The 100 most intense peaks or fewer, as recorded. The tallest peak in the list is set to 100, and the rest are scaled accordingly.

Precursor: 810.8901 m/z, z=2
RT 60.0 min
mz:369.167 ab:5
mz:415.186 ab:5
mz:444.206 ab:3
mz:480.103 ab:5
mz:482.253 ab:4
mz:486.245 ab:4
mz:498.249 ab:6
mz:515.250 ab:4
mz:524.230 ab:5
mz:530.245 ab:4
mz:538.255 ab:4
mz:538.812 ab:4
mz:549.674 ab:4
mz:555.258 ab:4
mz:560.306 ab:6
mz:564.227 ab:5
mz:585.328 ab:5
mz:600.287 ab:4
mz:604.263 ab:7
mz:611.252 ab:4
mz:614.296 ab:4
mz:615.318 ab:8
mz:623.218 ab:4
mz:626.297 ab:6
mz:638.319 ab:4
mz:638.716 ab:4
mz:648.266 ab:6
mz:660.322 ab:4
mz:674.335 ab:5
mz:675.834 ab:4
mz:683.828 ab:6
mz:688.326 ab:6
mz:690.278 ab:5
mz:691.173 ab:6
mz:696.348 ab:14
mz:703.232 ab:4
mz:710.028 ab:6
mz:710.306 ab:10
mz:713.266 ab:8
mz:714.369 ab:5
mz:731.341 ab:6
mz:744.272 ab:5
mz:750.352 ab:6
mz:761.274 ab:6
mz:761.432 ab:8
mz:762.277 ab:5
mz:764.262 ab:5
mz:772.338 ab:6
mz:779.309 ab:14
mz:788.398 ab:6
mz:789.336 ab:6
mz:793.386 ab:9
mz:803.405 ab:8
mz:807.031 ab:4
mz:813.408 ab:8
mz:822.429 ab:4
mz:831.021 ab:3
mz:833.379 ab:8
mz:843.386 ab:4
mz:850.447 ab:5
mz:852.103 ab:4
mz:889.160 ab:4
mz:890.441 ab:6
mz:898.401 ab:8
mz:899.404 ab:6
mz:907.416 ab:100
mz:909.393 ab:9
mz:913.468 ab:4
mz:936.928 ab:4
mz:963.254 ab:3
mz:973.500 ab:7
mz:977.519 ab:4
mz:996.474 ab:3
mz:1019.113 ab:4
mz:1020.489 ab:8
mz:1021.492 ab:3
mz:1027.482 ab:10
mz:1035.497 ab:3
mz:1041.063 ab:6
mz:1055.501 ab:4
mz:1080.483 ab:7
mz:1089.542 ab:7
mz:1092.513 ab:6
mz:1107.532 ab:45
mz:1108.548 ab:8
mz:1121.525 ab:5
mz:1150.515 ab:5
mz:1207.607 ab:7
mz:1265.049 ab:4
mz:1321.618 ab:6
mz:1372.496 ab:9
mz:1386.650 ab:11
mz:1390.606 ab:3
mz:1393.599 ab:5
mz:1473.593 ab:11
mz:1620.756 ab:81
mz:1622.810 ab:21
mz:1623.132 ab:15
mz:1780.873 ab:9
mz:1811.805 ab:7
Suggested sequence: VEADVSLPSM(+31.99)QGDLK
Confidence: 0.40
Other contenders: another sequence or form (0.60)
Observed mass: 1619.766 Da
Fragment assignments: 907.416 is y8 | 1107.532 is y10 | 696.348 is b7-H2O | 1020.489 is y9 | 1089.542 is y10-H2O | 1321.618 is y12 | 560.306 is y5 | 688.326 is y13-NH3²⁺ | 714.369 is b7 | 415.186 is b4 | 1021.492 is y9+i

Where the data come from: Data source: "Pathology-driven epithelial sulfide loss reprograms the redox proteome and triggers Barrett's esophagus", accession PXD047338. The sample derives from Homo sapiens. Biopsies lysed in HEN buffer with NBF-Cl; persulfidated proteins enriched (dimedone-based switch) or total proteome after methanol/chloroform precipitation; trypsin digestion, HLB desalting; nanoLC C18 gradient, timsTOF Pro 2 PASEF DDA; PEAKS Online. Experimental condition: material: esophageal biopsy. For digestion, trypsin was used. Instrument of acquisition: timsTOF Pro 2.